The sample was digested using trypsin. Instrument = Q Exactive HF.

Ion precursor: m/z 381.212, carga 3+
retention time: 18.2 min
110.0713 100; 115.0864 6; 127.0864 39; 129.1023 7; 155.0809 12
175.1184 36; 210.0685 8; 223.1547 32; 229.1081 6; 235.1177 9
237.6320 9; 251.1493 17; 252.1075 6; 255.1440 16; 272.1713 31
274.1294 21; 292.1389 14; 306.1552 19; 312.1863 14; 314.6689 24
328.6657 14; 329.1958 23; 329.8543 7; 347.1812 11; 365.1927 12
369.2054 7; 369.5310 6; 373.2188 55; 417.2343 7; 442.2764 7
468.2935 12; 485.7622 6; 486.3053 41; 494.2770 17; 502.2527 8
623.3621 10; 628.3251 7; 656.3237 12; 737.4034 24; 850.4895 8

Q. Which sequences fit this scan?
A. GPHINHLTPR (high, 99%)

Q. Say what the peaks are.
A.
H immonium 110.0713
a2 127.0864
b2 155.0809
y1 175.1184
int HI-28 223.1547
int PH 235.1177
int HI 251.1493
int NH 252.1075
y2-17 255.1440
y2 272.1713
b3-18 274.1294
b3 292.1389
y5^2+ 312.1863
b6^2+ 328.6657
y8^3+ 329.8543
int HIN 365.1927
y6^2+ 369.2054
y3 373.2188
y7-17^2+ 417.2343
y4-18 468.2935
y8-17^2+ 485.7622
y4 486.3053
y8^2+ 494.2770
int HINH 502.2527
y5 623.3621
b6 656.3237
y6 737.4034
y7 850.4895